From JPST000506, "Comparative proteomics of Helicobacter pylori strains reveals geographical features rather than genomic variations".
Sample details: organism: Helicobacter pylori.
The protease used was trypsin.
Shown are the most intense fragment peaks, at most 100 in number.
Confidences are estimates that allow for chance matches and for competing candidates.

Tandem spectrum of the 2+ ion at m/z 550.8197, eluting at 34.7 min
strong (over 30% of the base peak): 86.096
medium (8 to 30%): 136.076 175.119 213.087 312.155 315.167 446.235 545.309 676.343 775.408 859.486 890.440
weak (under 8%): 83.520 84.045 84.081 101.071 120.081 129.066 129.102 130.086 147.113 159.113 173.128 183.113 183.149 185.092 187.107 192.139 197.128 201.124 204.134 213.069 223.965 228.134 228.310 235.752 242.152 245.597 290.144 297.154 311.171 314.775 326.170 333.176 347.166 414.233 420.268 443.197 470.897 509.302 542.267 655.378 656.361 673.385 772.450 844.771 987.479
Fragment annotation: 84.045 E-H2O immonium, 84.081 K-NH3 immonium, 86.096 L/I immonium, 101.071 a2, 129.066 b2, 129.102 y1-H2O, 130.086 y1-NH3, 147.113 y1, 173.128 internal IS-CO, 183.113 internal IS-H2O, 187.107 y2-NH3, 201.124 internal IS, 204.134 y2, 228.134 internal VQ, 242.152 b3, 311.171 b4-H2O, 315.167 y3-H2O, 333.176 y3, 414.233 internal SVQV, 655.378 b7, 656.361 y6-NH3, 673.385 y6, 772.450 y7, 859.486 y8
Interpretation: GAISVQVLEGK
Estimated confidence: 0.99
Calculated mass: 1099.6237 Da; Share of listed intensity explained: 56%; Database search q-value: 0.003; Observed mass: 1099.625 Da